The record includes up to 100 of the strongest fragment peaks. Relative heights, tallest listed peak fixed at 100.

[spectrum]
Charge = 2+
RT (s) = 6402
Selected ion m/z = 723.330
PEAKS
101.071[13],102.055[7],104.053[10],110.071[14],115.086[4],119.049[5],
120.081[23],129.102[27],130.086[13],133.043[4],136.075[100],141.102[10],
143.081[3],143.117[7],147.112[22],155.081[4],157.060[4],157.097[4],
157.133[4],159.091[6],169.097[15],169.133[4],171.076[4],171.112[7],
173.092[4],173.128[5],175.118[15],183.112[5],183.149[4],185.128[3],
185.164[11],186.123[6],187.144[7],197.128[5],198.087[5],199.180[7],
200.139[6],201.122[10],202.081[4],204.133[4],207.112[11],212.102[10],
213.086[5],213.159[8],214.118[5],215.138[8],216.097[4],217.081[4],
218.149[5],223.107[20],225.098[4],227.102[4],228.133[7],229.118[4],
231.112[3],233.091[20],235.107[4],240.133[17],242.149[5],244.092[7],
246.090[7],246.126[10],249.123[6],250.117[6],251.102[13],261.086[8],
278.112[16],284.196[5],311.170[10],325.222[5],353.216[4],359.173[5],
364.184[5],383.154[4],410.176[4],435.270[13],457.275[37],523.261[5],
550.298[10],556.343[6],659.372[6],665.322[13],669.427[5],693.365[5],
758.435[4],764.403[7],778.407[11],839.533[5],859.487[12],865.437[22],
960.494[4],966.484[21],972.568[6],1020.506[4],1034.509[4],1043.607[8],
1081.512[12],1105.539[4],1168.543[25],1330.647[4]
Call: YNSDTSLDDFLR [99%]
Molecular formula: C62H92N16O24
Monoisotopic mass: 1444.6470 Da
Share of listed intensity explained: 32%
Cleavages seen: 9 of 11
Stretches of unproven order: Y1-N2, F10-L11
Matched peaks: 175.12 (y_1 +R), 435.27 (y_3 +FL), 550.30 (y_4 +D), 665.32 (y_5 +D), 778.41 (y_6 +L), 865.44 (y_7 +S), 966.48 (y_8 +T), 1081.51 (y_9 +D), 1168.54 (y_10 +S), 278.11 (b_2 +YN), 261.09 (b_2-NH3), 250.12 (a_2), 120.08 (imm. F), 136.08 (imm. Y)

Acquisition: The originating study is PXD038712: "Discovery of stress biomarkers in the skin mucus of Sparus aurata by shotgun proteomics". In terms of species, the sample is from Sparus aurata. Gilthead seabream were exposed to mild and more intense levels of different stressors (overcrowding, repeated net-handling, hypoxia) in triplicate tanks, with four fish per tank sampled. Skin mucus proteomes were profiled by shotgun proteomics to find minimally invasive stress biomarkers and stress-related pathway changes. Recorded for this sample: material: skin mucus; treatment: hypoxia. The digestion used trypsin. Mass spectrometer: Q Exactive.